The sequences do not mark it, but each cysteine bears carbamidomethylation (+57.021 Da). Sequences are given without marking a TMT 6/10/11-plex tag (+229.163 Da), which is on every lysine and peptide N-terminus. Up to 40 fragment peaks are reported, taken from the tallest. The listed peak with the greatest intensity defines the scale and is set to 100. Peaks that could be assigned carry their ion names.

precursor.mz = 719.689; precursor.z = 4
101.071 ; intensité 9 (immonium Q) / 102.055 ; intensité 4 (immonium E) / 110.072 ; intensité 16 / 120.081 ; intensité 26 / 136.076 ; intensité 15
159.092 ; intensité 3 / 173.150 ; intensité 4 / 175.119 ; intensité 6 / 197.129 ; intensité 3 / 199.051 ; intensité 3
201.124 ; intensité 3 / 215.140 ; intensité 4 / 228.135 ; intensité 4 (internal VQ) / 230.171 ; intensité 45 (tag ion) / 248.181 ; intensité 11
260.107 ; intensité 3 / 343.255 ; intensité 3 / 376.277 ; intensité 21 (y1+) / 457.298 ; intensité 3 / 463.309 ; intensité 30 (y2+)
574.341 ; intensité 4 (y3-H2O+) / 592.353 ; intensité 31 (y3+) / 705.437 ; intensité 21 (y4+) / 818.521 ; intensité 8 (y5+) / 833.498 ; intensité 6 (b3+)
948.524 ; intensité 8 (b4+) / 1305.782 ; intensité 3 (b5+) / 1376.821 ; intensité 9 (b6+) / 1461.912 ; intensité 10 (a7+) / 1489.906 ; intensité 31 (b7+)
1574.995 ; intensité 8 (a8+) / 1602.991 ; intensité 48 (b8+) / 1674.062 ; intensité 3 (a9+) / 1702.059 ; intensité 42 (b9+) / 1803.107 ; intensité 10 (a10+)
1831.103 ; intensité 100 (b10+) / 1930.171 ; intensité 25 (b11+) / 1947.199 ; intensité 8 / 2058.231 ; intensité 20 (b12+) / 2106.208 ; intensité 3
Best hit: KMDDKALLVEVQLLESK
Conf.: almost certain
Elemental formula: C118[13C]16H231N25[15N]4O36S; Calculated mass: 2874.7275 Da; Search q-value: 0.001; Species: Homo sapiens; Precursor neutral mass: 2874.727 Da

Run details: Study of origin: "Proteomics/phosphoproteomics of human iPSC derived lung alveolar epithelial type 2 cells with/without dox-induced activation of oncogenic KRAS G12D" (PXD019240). This one is from Homo sapiens. Sample conditions: strain: iPSC line with NKX2-1 GFP and SFTPC tdTomato reporters; material: iPSC-derived alveolar epithelial type 2 cells; genotype: doxycycline-inducible KRAS G12D in AAVS1; extract: whole proteome; tmt mix: doxycycline vs vehicle. Proteolysis was carried out with trypsin. The peptides were measured on Q Exactive HF-X. Fragments with a clear isotope pattern were recalculated as singly charged ions.